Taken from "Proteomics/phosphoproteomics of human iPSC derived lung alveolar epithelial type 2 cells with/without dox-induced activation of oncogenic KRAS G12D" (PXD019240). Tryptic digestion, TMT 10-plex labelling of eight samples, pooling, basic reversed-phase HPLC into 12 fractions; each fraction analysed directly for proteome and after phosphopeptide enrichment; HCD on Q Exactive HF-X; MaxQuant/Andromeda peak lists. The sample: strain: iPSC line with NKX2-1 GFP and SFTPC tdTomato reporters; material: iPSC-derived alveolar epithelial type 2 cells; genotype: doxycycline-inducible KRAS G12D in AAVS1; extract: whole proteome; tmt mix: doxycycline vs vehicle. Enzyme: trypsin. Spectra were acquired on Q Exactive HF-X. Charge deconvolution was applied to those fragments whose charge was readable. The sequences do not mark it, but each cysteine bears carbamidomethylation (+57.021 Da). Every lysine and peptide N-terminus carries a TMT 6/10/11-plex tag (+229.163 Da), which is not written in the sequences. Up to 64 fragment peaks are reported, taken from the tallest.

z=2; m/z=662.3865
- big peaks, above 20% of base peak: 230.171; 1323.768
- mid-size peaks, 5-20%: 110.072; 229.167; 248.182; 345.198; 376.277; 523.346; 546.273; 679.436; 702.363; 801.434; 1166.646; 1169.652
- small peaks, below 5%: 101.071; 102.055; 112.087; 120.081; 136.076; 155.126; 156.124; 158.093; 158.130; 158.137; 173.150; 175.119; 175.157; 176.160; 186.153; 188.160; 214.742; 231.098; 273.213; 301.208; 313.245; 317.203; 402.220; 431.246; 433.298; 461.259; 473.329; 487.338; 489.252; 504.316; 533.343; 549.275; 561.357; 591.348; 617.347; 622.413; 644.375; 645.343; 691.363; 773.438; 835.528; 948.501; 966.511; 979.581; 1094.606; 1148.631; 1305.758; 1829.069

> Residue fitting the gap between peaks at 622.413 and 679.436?
Gap 57.023: glycine (G), residue mass 57.021.

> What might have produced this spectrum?
DGSGVGVFK (99%)

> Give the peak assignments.
Imm-F (120.081) | whole tag (230.171) | a(1) (317.203) | b(1) (345.198) | y(1) (376.277) | b(2) (402.220) | a(3) (461.259) | b(3) (489.252) | y(2) (523.346) | b(4) (546.273) | a(5) (617.347) | y(3) (622.413) | b(5) (645.343) | y(4) (679.436) | b(6) (702.363) | a(7) (773.438) | b(7) (801.434) | y(6) (835.528) | b(8) (948.501) | y(8) (979.581) | prec (1323.768)